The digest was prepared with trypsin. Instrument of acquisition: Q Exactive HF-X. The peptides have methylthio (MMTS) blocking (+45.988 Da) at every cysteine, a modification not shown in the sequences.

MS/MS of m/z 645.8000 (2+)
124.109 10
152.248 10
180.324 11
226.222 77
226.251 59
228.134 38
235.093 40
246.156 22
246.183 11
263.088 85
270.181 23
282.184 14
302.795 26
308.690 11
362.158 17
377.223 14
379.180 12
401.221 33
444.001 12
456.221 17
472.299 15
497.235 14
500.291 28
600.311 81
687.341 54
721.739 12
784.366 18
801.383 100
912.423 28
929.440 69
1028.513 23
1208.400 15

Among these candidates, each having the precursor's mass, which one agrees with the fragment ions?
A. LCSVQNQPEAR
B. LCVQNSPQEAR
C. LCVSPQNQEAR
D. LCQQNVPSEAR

Option B: LCVQNSPQEAR.

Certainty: very strong, 99%
Fragment matches:
  801.383 y7
  263.088 b2
  600.311 y5
  929.440 y8
  687.341 y6
  235.093 a2
  228.134 internal VQ
  912.423 y8-NH3
  1028.513 y9
  246.156 y2
  784.366 y7-NH3
  456.221 y8-H2O 2+
  362.158 b3